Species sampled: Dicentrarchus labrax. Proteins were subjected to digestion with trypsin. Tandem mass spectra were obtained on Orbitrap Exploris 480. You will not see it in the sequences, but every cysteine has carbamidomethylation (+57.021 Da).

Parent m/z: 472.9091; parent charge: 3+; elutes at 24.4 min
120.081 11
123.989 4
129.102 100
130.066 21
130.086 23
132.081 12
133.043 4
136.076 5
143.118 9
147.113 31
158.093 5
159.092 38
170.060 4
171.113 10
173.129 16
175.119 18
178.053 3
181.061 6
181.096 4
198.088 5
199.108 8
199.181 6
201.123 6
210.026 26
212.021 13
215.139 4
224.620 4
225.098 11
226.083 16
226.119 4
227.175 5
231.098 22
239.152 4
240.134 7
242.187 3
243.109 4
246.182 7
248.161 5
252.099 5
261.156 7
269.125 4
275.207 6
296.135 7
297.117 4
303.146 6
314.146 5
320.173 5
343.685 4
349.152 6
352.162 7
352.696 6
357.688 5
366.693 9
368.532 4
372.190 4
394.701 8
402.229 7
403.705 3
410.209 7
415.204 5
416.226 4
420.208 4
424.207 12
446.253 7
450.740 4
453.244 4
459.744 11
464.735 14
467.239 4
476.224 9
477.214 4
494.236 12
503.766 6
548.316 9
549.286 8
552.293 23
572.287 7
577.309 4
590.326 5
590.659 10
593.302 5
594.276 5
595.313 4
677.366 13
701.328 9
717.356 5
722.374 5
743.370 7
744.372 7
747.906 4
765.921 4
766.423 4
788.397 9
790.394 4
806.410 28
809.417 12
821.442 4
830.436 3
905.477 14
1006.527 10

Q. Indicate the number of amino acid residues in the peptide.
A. 12 amino acid residues.

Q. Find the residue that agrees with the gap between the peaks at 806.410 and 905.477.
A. A gap of 99.067 fits valine (V), residue mass 99.068.

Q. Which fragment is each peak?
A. 147.113 [y1 +K], 275.207 [y2 +K], 677.366 [y5 +ECL], 806.410 [y6 +E], 403.705 [y6^2], 905.477 [y7 +V], 453.244 [y7^2], 1006.527 [y8 +T], 503.766 [y8^2], 552.293 [y9^2 +P], 368.532 [y9^3], 243.109 [b2 +QN], 314.146 [b3 +A], 129.102 [y1-H2O], 130.086 [y1-NH3], 788.397 [y6-H2O], 394.701 [y6-H2O^2], 225.098 [b2-H2O], 226.083 [b2-NH3], 296.135 [b3-H2O], 297.117 [b3-NH3], 494.236 [b5-H2O], 593.302 [b6-H2O], 467.239 [p-NH3^3], 133.043 [imm C(cam)]

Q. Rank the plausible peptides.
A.
* QNAPTVEECLKK (99%)